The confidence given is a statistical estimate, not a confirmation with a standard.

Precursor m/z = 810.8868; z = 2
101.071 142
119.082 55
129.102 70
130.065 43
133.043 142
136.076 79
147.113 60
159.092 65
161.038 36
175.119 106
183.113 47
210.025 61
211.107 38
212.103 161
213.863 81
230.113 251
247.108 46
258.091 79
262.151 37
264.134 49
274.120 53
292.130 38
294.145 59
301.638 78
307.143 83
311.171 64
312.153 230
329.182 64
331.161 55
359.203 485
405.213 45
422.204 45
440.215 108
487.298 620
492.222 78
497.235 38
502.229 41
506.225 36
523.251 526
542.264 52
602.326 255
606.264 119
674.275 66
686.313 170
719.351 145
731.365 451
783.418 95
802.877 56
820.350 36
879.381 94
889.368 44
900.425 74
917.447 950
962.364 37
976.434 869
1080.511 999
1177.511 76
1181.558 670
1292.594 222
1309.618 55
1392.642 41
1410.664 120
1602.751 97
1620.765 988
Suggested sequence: [-17.0265]-QVTQTYWEDKPSR
Confidence: 99%
Mods: cyclisation to pyroglutamate on the N-terminus
Error: +0.7 ppm
Share of listed intensity explained: 73%
Bonds covered: 11 of 12
Measured neutral mass: 1619.759 Da
Residues the ladder does not order: Q1-V2
Ions assigned: 175.119 [y1]; 262.151 [y2]; 359.203 [y3]; 487.298 [y4]; 602.326 [y5]; 731.365 [y6]; 917.447 [y7]; 1080.511 [y8]; 1181.558 [y9]; 1309.618 [y10]; 1410.664 [y11]; 211.107 [b2]; 312.153 [b3]; 440.215 [b4]; 900.425 [y7-NH3]; 1292.594 [y10-NH3]; 1392.642 [y11-H2O]; 294.145 [b3-H2O]; 422.204 [b4-H2O]; 523.251 [b5-H2O]; 686.313 [b6-H2O]; 183.113 [a2]; 1620.765 [parent]; 212.103 [internal-TQ-H2O]; 230.113 [internal-TQ]; 311.171 [internal-VTQ-H2O]; 329.182 [internal-VTQ]; 331.161 [internal-TQT]; 101.071 [immonium Q]; 136.076 [immonium Y]; 159.092 [immonium W]

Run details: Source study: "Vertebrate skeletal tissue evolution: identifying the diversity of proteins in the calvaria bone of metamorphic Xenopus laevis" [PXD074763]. Source organism: Xenopus laevis. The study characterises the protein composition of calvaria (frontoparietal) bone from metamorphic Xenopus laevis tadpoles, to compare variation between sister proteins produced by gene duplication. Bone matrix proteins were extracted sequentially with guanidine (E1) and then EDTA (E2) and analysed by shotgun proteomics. Experimental condition: material: calvaria bone (frontoparietal); time: stage NF60 (metamorphic tadpole). Digest: trypsin. Instrument used: Q Exactive HF-X. Fragment m/z values are singly charged equivalents where a charge could be assigned, and as recorded otherwise.